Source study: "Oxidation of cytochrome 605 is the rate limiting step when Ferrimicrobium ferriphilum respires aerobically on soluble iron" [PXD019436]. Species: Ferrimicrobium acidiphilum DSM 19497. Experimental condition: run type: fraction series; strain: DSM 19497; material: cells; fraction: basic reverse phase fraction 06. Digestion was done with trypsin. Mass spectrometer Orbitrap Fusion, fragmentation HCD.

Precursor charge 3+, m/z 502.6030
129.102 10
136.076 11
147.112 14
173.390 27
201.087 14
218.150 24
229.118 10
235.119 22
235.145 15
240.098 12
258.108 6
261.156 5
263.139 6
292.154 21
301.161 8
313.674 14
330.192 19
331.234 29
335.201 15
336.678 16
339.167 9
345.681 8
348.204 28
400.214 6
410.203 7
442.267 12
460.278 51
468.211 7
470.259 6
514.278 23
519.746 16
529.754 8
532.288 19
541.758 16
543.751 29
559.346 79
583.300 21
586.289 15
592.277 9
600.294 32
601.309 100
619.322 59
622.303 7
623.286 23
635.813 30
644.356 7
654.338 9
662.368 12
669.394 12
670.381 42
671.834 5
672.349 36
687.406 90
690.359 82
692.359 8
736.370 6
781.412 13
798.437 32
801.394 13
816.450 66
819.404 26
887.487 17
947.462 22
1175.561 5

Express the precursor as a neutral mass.
Neutral mass = 3 × (m/z − 1.00728) = 1504.787 Da.

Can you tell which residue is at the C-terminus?
The residue is lysine (K).

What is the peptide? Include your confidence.
HPLPSSAEQVELAK
Conf.: 99%
Other candidates: none close

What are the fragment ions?
y1-18 129.102, y1 147.112, AE internal 201.087, y2 218.150, VE internal 229.118, b2 235.119, EQ-18 internal 240.098, EQ internal 258.108, b6-18^2 301.161, b3-18 330.192, y3 331.234, y6-18^2 335.201, b7-18^2 336.678, b7^2 345.681, b3 348.204, y7-17^2 400.214, b8^2 410.203, y4-18 442.267, y4 460.278, QVEL internal 470.259, b5-18 514.278, b5 532.288, y5 559.346, b6-18 601.309, b6 619.322, a7 662.368, y6-18 669.394, y6-17 670.381, b13-17^2 671.834, b7-18 672.349, y6 687.406, b7 690.359, y7-18 798.437, b8-18 801.394, y7 816.450, b8 819.404, y8 887.487, b9 947.462, b11 1175.561

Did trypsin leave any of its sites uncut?
Missed cleavages: none.